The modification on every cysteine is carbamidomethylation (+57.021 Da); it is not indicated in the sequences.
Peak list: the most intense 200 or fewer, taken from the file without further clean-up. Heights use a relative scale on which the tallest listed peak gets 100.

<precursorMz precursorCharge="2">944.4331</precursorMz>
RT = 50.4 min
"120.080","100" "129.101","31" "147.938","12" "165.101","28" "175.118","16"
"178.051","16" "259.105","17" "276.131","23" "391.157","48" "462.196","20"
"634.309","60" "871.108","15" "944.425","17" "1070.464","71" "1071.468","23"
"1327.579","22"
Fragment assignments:
* 175.12 = y1 +R
* 634.31 = y5
* 1070.46 = y9
* 276.13 = b2 +FQ
* 391.16 = b3 +D
* 462.20 = b4 +A
* 259.11 = b2-NH3
* 944.43 = p++
* 120.08 = Imm-F
* 1071.47 = y9 isotope
Likeliest peptide: FQDAVEKGTYDAWAMR [highly likely, 90%]
Elemental formula: C84H122N22O26S
Calculated monoisotopic mass: 1886.8621 Da
Precursor error: -5.6 ppm
Intensity explained: 76%
Cleavages seen: 6 of 15
Protein: Membrane protein (SCO2067, Q9S2S3)

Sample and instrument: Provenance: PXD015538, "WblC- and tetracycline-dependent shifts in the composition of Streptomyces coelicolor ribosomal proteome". Species sampled: Streptomyces coelicolor A3(2). Experimental condition: strain: A3(2); material: 70S ribosome fraction; genotype: wild type; treatment: untreated. For digestion, trypsin was used. Spectra were acquired by HCD fragmentation; the instrument was Q Exactive.